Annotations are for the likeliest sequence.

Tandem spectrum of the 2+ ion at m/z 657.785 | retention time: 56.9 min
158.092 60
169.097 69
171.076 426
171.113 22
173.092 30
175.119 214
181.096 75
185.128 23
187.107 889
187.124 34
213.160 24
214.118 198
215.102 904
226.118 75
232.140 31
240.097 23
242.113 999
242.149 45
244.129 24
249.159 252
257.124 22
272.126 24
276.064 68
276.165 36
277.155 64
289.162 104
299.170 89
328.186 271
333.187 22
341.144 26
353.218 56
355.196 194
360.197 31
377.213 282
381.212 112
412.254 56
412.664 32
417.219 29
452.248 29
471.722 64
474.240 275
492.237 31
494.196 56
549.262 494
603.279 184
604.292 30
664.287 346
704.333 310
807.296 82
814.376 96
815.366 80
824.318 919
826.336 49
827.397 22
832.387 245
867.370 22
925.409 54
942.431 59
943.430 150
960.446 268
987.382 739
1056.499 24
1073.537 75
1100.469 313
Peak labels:
y1	175.119
y2	276.165
y3	377.213
y4	492.237
y5	549.262
y6	664.287
y7	824.318
y7++	412.664
y8	987.382
y8++	494.196
y9	1100.469
b2	215.102
b3	328.186
y1-NH3	158.092
y7-NH3	807.296
a2	187.107
int(VL)	213.160
int(LY-CO)	249.159
int(C(+57.02)D)	276.064
int(LY)	277.155
Peptide call: DVLYC(+57.02)DGDTTR
Est. probability: 0.99
Share of listed intensity explained: 56% | Cleavages seen: 9 of 10 | From protein: Isoleucine--tRNA ligase (ileS, Q5LNR7) | Protein positions: 780-790 | Taxon: Ruegeria pomeroyi | Neutral mass: 1313.555 Da | Order taken from the database: D1-V2

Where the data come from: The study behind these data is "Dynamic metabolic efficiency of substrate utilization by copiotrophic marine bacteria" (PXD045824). Organisms in this study: Alteromonas macleodii and Ruegeria pomeroyi DSS-3. Experimental condition: strain: DSS-3; material: cells; medium: acetate. Proteolytic enzyme: trypsin. What were the spectra measured on? Orbitrap Fusion.